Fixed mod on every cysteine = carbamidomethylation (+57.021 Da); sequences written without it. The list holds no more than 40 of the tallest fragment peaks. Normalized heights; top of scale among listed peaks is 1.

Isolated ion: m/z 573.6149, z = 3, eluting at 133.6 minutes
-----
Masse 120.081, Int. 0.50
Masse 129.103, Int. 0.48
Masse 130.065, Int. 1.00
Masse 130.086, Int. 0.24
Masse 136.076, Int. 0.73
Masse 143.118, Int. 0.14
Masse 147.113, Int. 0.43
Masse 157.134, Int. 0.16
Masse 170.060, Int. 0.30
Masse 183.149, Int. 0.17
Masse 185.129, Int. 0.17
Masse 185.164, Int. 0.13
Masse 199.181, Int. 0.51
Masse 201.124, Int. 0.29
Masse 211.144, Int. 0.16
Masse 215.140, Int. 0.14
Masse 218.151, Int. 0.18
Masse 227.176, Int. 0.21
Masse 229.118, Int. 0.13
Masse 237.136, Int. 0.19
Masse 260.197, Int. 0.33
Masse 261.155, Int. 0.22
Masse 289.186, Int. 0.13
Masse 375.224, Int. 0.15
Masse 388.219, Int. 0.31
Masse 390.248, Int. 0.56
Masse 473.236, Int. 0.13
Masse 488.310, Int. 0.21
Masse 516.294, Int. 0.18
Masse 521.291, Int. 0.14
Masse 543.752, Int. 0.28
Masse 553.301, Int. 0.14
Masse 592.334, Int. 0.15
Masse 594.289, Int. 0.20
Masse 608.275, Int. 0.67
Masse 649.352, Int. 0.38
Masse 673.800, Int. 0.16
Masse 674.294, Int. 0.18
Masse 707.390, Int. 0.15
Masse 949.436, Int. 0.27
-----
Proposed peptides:
1. [+26.0157]-LLHMAGIEDCYTAAK [0.90]
Theoretical neutral mass: 1717.8168 Da
Mass error: +3.5 ppm
Bonds covered: 8 of 14
Source protein: Small ribosomal subunit protein uS5 (rps-2, P51403)
Position in protein: 209-223
Organism: Caenorhabditis elegans
Residues the ladder does not order: L1-H3, I7-C10, Y11-T12
Annotation:
-----
Masse 120.081, Int. 0.50 = unassigned
Masse 129.103, Int. 0.48 = y(1)-H2O
Masse 130.065, Int. 1.00 = unassigned
Masse 130.086, Int. 0.24 = y(1)-NH3
Masse 136.076, Int. 0.73 = immonium Y
Masse 143.118, Int. 0.14 = unassigned
Masse 147.113, Int. 0.43 = y(1)
Masse 157.134, Int. 0.16 = unassigned
Masse 170.060, Int. 0.30 = unassigned
Masse 183.149, Int. 0.17 = unassigned
Masse 185.129, Int. 0.17 = unassigned
Masse 185.164, Int. 0.13 = unassigned
Masse 199.181, Int. 0.51 = unassigned
Masse 201.124, Int. 0.29 = y(2)-NH3
Masse 211.144, Int. 0.16 = unassigned
Masse 215.140, Int. 0.14 = unassigned
Masse 218.151, Int. 0.18 = y(2)
Masse 227.176, Int. 0.21 = unassigned
Masse 229.118, Int. 0.13 = unassigned
Masse 237.136, Int. 0.19 = unassigned
Masse 260.197, Int. 0.33 = unassigned
Masse 261.155, Int. 0.22 = unassigned
Masse 289.186, Int. 0.13 = y(3)
Masse 375.224, Int. 0.15 = unassigned
Masse 388.219, Int. 0.31 = unassigned
Masse 390.248, Int. 0.56 = b(3)
Masse 473.236, Int. 0.13 = unassigned
Masse 488.310, Int. 0.21 = unassigned
Masse 516.294, Int. 0.18 = unassigned
Masse 521.291, Int. 0.14 = b(4)
Masse 543.752, Int. 0.28 = unassigned
Masse 553.301, Int. 0.14 = y(5)
Masse 592.334, Int. 0.15 = b(5)
Masse 594.289, Int. 0.20 = unassigned
Masse 608.275, Int. 0.67 = unassigned
Masse 649.352, Int. 0.38 = b(6)
Masse 673.800, Int. 0.16 = unassigned
Masse 674.294, Int. 0.18 = unassigned
Masse 707.390, Int. 0.15 = unassigned
Masse 949.436, Int. 0.27 = unassigned
-----

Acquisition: Species listed for the study: Caenorhabditis elegans and Homo sapiens. Peptides were generated by digestion with trypsin. How were the spectra acquired? On Q Exactive HF, using HCD.